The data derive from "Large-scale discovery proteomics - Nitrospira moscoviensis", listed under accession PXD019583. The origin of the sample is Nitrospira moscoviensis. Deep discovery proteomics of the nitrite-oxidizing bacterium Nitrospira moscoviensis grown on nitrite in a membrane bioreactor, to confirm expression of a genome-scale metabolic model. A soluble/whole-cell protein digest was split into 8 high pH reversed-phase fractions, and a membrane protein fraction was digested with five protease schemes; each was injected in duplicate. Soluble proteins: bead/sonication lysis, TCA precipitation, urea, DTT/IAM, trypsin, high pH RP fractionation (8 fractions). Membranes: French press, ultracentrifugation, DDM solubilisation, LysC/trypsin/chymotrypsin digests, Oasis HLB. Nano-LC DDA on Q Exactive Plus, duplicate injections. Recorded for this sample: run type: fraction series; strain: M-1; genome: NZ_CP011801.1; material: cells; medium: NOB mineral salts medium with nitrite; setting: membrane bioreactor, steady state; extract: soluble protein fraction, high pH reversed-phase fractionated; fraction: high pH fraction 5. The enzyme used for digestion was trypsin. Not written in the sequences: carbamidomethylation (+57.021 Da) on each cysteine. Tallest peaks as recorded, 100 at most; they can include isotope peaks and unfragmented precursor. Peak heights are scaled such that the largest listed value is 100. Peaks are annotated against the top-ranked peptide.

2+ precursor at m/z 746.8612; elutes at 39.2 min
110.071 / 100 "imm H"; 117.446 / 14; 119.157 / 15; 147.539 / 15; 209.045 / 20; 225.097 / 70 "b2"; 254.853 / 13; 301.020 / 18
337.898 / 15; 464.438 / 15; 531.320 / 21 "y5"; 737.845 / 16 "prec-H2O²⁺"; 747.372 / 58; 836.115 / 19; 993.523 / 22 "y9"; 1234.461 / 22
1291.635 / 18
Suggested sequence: HSGAM[+15.9949]FVTDVAVSR
How sure: tentative, 60%
Other contenders: nothing close